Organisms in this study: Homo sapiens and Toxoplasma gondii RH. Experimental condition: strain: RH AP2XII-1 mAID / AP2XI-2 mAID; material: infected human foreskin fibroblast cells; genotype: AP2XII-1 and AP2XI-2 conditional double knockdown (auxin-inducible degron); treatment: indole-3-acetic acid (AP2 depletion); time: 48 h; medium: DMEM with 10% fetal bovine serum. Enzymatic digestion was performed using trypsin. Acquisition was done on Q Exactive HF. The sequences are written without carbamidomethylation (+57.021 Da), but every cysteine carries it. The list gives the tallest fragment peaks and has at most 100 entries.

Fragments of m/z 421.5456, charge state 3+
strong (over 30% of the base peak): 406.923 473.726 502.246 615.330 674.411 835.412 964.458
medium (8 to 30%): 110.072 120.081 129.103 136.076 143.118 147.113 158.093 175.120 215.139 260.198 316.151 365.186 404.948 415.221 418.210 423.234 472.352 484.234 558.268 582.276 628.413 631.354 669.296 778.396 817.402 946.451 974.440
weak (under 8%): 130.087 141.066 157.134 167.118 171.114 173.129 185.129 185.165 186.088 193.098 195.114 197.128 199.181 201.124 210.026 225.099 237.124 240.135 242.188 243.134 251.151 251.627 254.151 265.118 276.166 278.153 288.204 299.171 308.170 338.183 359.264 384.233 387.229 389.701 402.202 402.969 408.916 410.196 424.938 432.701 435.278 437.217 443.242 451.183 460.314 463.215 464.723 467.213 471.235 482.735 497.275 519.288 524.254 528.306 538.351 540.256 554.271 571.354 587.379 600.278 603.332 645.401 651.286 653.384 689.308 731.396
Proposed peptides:
1. NALEGYLHSMK, 99%
PTMs: none | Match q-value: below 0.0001 | Protein's organism: Toxoplasma gondii | Neutral mass: 1261.615 Da
Identified fragments: 147.11 (y1+); 278.15 (y2+); 365.19 (y3+); 502.25 (y4+); 251.63 (y4++); 615.33 (y5+); 308.17 (y5++); 778.40 (y6+); 389.70 (y6++); 835.41 (y7+); 418.21 (y7++); 964.46 (y8+); 482.74 (y8++); 186.09 (b2+); 299.17 (b3+); 129.10 (y1-H2O+); 130.09 (y1-NH3+); 484.23 (y4-H2O+); 817.40 (y7-H2O+); 946.45 (y8-H2O+); 473.73 (y8-H2O++); 158.09 (a2+); 157.13 (int AL-CO); 185.13 (int AL); 215.14 (int LE-CO); 225.10 (int HS); 243.13 (int LE); 251.15 (int LH); 338.18 (int LHS); 471.24 (int GYLH); 110.07 (immonium H); 136.08 (immonium Y)